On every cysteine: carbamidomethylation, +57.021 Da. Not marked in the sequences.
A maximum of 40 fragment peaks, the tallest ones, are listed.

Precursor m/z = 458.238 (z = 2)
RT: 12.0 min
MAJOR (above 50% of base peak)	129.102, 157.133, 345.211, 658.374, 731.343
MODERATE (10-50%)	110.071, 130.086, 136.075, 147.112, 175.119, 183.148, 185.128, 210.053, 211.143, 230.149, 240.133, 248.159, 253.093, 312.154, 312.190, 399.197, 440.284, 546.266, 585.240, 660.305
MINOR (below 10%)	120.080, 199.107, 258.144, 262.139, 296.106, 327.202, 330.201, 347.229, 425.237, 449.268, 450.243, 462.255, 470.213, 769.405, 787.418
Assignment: AIANFHDK - 99%
PTMs: none
Share of listed intensity explained: 49%
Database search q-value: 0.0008
Protein match: Metalloendopeptidase (LOC116294079, A0A6P8HM97)
Location: 111-118
Neutral mass: 914.461 Da
Assignments:
110.071 imm. H
120.080 imm. F
129.102 y1-H2O
130.086 y1-NH3
147.112 y1
157.133 a2
185.128 b2
262.139 y2
399.197 y3
470.213 ANFH internal
546.266 y4
660.305 y5
731.343 y6
Likely also present: KEPVDLSK/2 at m/z 458.26, with b2 258.144, y3 347.229, y4 462.255, y6 658.374, b7 769.405, y7 787.418

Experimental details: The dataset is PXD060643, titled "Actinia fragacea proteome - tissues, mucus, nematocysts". Sampled organism(s): Actinia fragacea. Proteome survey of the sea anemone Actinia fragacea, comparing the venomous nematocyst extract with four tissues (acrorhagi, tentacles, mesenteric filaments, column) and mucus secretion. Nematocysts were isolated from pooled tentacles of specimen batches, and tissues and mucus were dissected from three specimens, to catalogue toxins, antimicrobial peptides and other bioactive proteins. Sample details: extract: SDT buffer protein extract, trypsin digest. Proteolysis was carried out with trypsin. Mass spectrometer: Q Exactive HF.